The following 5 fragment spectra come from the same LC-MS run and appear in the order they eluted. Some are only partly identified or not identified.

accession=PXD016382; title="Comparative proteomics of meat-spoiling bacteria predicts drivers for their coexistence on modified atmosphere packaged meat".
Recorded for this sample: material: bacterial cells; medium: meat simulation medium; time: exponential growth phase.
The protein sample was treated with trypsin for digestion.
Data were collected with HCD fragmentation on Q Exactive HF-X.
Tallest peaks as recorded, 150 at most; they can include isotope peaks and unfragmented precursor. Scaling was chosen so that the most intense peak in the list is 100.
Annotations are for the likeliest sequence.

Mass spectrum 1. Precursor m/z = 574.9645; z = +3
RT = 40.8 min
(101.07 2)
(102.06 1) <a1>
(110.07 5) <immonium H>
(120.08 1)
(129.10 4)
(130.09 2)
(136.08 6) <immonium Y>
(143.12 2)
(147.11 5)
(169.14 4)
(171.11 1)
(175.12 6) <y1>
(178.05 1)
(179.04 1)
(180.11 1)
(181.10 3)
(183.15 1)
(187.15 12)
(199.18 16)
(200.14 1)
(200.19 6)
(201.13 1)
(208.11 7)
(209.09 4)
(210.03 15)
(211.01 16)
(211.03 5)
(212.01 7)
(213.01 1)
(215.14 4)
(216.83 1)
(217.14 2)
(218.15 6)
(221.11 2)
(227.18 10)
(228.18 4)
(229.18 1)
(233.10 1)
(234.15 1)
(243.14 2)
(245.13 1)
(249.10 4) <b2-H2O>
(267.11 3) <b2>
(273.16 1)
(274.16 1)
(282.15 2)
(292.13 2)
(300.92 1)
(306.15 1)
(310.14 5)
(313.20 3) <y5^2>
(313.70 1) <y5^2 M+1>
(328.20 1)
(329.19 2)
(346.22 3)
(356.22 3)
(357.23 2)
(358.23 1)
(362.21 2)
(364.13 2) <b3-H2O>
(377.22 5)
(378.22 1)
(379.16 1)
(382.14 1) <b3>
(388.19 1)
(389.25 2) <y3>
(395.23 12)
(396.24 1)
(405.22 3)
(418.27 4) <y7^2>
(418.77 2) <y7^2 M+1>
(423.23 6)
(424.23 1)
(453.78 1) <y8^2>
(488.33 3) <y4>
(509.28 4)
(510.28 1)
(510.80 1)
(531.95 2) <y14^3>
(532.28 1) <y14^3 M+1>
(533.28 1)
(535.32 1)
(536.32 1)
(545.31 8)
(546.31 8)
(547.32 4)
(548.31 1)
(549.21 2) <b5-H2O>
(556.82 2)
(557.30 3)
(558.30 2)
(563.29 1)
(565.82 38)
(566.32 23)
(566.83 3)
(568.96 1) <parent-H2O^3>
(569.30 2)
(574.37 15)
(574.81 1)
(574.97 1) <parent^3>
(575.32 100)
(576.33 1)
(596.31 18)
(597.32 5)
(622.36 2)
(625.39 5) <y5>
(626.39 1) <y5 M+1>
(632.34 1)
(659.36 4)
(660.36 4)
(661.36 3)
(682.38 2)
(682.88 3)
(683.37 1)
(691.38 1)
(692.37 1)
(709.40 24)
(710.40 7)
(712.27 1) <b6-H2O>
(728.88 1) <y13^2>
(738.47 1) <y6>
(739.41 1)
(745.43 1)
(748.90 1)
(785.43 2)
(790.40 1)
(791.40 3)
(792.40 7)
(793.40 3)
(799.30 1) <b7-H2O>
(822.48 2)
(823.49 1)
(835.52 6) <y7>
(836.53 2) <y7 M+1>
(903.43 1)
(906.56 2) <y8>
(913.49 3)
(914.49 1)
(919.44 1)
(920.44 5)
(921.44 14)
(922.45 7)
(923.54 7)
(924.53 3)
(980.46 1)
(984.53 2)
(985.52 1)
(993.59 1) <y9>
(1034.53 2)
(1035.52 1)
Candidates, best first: {"EHDANYSAPLHVTLR": 0.90}
Mods: none | Calculated mass: 1721.8485 Da | Backbone bonds with an ion: 11 of 14 | Neutral mass: 1721.872 Da

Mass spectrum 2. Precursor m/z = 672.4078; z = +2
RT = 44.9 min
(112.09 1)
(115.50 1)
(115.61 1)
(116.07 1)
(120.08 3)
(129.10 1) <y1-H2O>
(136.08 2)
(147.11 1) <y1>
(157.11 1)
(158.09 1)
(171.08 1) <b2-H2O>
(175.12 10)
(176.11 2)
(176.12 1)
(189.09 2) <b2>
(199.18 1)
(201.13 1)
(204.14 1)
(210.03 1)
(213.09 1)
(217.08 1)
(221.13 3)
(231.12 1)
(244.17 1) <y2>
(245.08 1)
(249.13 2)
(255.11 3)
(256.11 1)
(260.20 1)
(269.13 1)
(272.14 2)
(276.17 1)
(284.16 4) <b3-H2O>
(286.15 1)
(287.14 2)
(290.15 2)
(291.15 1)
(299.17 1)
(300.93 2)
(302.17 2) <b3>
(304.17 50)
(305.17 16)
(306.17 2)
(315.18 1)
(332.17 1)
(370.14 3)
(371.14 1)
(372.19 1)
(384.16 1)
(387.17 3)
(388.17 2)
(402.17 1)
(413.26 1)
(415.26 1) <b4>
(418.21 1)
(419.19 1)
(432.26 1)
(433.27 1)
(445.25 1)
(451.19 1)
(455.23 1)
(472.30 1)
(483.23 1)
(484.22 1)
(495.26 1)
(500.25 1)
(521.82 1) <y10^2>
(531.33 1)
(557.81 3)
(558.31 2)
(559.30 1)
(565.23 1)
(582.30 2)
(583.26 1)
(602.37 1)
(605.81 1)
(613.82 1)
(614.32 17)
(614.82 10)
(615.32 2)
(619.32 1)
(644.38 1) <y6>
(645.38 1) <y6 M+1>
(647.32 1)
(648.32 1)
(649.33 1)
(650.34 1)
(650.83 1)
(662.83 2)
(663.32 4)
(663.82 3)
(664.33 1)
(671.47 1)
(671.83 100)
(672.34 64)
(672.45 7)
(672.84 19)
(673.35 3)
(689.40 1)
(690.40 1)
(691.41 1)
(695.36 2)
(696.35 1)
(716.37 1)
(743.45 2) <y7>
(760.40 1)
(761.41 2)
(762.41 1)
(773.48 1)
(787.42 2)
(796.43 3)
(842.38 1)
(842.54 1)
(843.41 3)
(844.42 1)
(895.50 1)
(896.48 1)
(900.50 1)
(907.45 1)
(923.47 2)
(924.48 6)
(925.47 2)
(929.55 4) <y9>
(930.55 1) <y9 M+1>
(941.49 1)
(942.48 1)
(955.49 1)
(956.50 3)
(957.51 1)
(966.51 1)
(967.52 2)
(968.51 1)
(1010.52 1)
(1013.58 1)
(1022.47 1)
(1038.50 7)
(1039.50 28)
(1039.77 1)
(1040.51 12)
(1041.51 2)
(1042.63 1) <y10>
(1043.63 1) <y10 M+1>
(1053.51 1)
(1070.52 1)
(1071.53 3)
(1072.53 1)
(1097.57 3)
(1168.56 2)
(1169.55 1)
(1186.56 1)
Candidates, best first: {"STLLSVVSNAKPK": 0.90}
Mods: none | Calculated mass: 1342.7820 Da | Backbone bonds with an ion: 7 of 12 | Neutral mass: 1342.801 Da
Probable co-eluting peptide: DRDIFLYDER (2+), giving y1 175.12, b2 272.14, y2 304.17, b3 387.17, y3 419.19, b4 500.25, b5 647.32, b6 760.40, b7 923.47, b8 1038.50, y8 1070.52

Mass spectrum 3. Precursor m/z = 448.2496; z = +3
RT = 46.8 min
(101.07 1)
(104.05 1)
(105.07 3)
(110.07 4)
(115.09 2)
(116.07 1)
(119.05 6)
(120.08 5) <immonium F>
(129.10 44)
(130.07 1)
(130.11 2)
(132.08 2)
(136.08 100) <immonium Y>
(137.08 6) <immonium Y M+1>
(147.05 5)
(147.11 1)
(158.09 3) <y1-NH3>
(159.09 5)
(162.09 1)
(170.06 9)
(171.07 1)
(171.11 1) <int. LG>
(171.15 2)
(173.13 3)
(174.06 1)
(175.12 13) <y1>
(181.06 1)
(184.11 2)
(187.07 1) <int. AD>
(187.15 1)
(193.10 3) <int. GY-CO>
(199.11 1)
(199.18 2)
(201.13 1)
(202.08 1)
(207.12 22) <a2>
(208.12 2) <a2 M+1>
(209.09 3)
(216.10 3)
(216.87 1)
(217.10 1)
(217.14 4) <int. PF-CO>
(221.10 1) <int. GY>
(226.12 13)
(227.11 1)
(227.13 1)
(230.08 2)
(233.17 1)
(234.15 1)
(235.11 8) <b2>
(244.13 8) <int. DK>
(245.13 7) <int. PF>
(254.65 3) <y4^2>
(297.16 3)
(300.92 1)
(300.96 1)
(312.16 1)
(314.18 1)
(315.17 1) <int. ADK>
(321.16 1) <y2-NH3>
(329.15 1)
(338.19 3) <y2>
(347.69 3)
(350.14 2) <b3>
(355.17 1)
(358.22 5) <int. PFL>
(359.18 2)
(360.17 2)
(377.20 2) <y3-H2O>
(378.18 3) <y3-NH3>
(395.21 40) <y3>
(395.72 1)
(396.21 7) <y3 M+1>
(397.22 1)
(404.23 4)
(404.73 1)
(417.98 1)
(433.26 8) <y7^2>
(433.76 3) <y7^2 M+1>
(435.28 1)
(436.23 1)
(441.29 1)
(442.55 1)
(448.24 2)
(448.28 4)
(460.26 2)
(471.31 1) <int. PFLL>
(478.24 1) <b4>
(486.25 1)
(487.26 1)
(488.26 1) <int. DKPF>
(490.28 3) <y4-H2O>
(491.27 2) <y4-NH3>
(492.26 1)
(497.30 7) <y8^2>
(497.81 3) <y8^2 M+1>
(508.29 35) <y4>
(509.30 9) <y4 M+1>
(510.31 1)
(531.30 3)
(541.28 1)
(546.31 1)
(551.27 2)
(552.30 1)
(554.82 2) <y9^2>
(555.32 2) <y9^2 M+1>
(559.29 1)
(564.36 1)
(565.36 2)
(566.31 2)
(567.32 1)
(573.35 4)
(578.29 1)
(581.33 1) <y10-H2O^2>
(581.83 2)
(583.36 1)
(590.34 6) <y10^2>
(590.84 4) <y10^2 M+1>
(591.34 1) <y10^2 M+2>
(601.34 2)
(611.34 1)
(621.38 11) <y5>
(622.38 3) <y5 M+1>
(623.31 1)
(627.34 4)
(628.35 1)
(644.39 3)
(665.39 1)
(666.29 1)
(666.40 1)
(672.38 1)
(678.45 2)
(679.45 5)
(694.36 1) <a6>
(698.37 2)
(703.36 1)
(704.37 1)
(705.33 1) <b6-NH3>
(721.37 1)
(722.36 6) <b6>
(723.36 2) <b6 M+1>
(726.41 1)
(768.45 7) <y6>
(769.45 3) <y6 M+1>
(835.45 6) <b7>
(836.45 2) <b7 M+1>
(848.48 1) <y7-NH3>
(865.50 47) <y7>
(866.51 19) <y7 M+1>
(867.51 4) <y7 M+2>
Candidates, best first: {"YADKPFLLGYR": 0.99}
Mods: none | Calculated mass: 1341.7081 Da | Backbone bonds with an ion: 10 of 10 | Neutral mass: 1341.727 Da

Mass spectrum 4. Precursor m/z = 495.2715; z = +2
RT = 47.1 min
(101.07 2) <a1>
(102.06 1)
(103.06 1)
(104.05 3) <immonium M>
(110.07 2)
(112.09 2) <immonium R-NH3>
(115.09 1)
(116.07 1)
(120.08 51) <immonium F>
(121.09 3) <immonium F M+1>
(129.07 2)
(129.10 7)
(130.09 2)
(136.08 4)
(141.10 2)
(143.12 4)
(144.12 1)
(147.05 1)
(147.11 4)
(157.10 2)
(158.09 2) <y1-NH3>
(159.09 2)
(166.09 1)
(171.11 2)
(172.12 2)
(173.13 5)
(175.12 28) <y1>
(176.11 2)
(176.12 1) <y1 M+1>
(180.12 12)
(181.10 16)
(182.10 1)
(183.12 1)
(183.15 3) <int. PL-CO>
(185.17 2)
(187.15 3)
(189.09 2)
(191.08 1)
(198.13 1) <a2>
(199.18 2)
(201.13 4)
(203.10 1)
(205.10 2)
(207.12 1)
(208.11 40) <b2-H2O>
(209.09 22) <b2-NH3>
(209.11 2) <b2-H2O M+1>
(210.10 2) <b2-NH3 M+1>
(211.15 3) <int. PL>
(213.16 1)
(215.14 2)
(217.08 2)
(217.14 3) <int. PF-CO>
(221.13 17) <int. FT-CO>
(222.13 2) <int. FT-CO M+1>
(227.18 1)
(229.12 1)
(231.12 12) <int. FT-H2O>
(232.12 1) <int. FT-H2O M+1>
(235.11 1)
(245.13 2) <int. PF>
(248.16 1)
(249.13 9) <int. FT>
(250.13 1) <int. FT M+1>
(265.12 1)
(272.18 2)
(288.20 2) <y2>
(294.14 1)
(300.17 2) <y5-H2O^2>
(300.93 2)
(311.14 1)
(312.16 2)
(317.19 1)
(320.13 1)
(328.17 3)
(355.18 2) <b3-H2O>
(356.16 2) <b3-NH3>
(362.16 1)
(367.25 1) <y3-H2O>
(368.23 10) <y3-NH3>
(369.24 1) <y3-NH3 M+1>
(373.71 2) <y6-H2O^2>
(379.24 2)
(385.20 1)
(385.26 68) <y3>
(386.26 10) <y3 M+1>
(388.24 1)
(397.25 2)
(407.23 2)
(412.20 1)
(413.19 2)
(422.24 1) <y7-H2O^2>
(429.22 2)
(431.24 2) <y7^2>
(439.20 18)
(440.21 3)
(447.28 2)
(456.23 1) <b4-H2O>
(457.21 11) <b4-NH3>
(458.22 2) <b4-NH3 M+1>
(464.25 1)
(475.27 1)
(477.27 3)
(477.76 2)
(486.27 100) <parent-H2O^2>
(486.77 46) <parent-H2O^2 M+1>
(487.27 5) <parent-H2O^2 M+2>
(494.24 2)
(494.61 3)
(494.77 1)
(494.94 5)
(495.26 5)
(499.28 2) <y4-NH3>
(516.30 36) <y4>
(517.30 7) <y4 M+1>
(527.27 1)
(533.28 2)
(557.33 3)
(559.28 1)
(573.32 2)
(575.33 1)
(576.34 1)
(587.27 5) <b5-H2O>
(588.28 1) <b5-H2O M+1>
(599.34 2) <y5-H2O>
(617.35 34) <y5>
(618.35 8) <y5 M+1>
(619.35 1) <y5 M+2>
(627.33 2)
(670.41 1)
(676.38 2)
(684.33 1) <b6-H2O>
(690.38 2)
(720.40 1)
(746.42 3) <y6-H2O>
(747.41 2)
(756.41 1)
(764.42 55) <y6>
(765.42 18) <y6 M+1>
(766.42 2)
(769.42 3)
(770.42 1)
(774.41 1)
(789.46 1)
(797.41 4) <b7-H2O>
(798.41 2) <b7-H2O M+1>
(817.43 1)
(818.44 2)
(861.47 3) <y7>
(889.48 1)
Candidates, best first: {"QPFTMPLR": 0.99}
Mods: none | Calculated mass: 988.5164 Da | Backbone bonds with an ion: 7 of 7 | Neutral mass: 988.528 Da

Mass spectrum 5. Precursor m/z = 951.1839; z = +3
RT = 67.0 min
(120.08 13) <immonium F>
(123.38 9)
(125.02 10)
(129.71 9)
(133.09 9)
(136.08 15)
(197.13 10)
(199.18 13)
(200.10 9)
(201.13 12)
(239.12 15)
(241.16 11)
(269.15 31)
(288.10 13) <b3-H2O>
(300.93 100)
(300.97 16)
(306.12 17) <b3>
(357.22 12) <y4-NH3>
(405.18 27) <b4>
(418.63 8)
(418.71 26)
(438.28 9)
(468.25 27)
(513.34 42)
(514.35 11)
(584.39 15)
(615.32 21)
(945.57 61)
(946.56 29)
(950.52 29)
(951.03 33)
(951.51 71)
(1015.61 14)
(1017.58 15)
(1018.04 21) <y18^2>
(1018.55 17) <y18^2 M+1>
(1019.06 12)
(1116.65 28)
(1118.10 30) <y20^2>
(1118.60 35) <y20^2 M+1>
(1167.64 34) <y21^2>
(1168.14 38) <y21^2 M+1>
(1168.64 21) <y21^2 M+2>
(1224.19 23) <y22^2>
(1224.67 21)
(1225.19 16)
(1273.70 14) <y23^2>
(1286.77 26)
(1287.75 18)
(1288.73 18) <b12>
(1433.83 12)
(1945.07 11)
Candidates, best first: {"GTM(ox)VIVSIFARPITFNPMQLMNAGVK": 0.60}
Neutral mass: 2850.530 Da